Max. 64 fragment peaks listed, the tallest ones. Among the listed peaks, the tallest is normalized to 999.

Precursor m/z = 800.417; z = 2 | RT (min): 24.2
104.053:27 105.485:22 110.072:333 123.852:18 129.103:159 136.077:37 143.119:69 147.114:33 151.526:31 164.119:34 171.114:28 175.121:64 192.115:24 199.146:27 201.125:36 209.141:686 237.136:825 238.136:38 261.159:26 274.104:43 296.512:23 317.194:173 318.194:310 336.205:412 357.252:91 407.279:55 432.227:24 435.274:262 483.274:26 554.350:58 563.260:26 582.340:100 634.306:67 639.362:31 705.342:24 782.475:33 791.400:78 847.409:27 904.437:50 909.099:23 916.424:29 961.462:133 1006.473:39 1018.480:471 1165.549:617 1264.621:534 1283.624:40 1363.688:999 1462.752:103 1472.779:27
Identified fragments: 104.05 -> Imm-M | 110.07 -> Imm-H | 143.12 -> int(VA-28) | 171.11 -> int(VA) | 175.12 -> y1 | 199.15 -> int(VV) | 209.14 -> a2 | 237.14 -> b2 | 317.19 -> y3 | 318.19 -> b3-18 | 336.21 -> b3 | 407.28 -> a4 | 432.23 -> y4 | 435.27 -> b4 | 554.35 -> a5 | 563.26 -> y5 | 582.34 -> b5 | 634.31 -> y6 | 639.36 -> b6 | 791.40 -> prec-18^2+ | 847.41 -> y8 | 904.44 -> y9 | 961.46 -> y10 | 1018.48 -> y11 | 1165.55 -> y12 | 1264.62 -> y13 | 1283.62 -> b13 | 1363.69 -> y14 | 1462.75 -> y15
Proposed peptide: HVVVFGGGNVAMDAAR (99%)
Modified residues: none; Formula: C69H110N22O20S; Calculated monoisotopic mass: 1598.7987 Da; Bonds covered: 13 of 15; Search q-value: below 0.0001; Source protein: Glutamate synthase (NADPH), homotetrameric (gltA, A0A4P6HJ32); Residues: 294-309; Neutral mass: 1598.819 Da; Order not shown by the fragments: N9-V10

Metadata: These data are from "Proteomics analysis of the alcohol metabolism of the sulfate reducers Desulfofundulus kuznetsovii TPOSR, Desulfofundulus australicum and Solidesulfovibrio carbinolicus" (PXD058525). Sample details: material: cells; genotype: wild type; treatment: electron donor: methanol; dose: 20 mM; medium: sulfate basal medium with cobalt and vitamin B12; time: mid-exponential phase. The protease used was trypsin. Fragmentation by HCD; spectra measured on Orbitrap Exploris 480.